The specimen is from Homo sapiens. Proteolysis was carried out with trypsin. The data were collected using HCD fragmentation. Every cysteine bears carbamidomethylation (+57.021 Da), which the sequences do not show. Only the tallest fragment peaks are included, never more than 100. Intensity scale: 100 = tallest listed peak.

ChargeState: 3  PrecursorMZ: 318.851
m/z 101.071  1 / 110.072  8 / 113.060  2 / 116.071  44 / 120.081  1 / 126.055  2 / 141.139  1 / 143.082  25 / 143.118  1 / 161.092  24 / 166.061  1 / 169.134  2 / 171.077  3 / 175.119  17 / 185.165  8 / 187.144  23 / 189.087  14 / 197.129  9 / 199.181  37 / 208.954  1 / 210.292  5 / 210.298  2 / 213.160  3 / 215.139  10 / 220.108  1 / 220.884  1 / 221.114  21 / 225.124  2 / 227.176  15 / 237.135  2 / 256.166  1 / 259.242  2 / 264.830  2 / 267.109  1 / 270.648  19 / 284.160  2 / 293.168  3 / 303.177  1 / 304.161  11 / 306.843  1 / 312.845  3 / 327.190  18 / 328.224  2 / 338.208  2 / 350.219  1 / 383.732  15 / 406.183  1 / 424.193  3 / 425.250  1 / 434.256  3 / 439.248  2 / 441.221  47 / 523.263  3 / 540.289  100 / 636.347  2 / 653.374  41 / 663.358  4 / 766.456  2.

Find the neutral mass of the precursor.
953.531 Da [(m/z − 1.00728) × 3].

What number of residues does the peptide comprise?
The peptide is 8 residues long.

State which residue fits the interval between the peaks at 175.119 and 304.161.
Delta = 129.042; match: glutamate (E) (residue mass 129.043).

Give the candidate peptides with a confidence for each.
STLIVHER
Assignment confidence: very strong, 99%

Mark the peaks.
110.07 H immonium, 161.09 a(2), 171.08 b(2)-H2O, 175.12 y(1), 185.17 internal-IV-CO, 187.14 internal-TL-CO, 189.09 b(2), 197.13 internal-TL-H2O, 199.18 internal-LI-CO, 213.16 internal-IV, 215.14 internal-TL, 221.11 y(3)²⁺, 227.18 internal-LI, 237.14 internal-VH, 267.11 internal-HE, 270.65 y(4)²⁺, 284.16 b(3)-H2O, 304.16 y(2), 312.85 prec-H2O³⁺, 327.19 y(5)²⁺, 328.22 internal-TLI, 350.22 internal-IVH, 383.73 y(6)²⁺, 424.19 y(3)-NH3, 425.25 y(7)-H2O²⁺, 434.26 y(7)²⁺, 441.22 y(3), 523.26 y(4)-NH3, 540.29 y(4), 636.35 y(5)-NH3, 653.37 y(5), 766.46 y(6)